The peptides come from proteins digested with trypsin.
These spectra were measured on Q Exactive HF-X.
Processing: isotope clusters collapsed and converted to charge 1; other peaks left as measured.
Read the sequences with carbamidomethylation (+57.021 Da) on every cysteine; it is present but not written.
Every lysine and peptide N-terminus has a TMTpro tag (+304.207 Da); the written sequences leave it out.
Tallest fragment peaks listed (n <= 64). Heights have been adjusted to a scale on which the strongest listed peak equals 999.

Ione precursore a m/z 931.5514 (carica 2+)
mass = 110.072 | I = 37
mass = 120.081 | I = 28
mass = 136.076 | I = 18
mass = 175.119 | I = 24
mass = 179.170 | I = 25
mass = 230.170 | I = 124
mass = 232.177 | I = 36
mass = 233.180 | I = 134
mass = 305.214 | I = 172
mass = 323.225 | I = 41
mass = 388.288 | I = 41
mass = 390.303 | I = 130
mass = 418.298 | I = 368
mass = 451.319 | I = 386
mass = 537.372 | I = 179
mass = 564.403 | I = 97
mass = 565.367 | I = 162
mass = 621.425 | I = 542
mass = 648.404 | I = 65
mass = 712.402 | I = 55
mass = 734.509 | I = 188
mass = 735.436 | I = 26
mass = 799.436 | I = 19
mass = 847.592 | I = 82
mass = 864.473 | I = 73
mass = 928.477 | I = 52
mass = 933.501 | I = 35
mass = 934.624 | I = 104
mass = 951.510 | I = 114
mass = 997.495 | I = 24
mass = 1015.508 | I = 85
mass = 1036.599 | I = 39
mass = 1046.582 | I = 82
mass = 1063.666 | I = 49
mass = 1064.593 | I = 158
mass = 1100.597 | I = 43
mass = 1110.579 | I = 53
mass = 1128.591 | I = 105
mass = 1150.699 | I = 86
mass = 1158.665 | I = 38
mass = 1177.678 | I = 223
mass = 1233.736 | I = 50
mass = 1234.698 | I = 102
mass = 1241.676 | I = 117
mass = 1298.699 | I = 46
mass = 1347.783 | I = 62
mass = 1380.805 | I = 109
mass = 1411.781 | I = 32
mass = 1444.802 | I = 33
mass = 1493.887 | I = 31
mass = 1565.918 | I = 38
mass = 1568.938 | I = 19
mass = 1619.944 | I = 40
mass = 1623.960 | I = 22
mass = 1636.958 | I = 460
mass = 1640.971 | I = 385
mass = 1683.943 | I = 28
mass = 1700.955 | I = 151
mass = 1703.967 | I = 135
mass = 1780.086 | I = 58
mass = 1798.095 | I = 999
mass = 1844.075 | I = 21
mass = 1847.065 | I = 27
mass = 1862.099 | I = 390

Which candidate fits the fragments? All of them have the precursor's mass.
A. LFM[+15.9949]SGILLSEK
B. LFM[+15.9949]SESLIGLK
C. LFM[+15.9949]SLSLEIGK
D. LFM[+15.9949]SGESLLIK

B: LFM[+15.9949]SESLIGLK. Count the b and y ions that match: 9 for A, 19 for B, 11 for C and 11 for D.

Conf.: secure
Ion assignments:
- 120.081: immonium F
- 305.214: tag ion
- 390.303: a1+
- 418.298: b1+
- 451.319: y1+
- 537.372: a2+
- 564.403: y2+
- 565.367: b2+
- 621.425: y3+
- 648.404: b3-CH4SO+
- 712.402: b3+
- 734.509: y4+
- 735.436: b4-CH4SO+
- 799.436: b4+
- 847.592: y5+
- 864.473: b5-CH4SO+
- 928.477: b5+
- 934.624: y6+
- 951.510: b6-CH4SO+
- 997.495: b6-H2O+
- 1015.508: b6+
- 1063.666: y7+
- 1064.593: b7-CH4SO+
- 1100.597: a7+
- 1110.579: b7-H2O+
- 1128.591: b7+
- 1150.699: y8+
- 1177.678: b8-CH4SO+
- 1233.736: y9-CH4SO+
- 1234.698: b9-CH4SO+
- 1241.676: b8+
- 1298.699: b9+
- 1347.783: b10-CH4SO+
- 1380.805: y10-CH4SO+
- 1411.781: b10+
- 1444.802: y10+
- 1862.099: prec+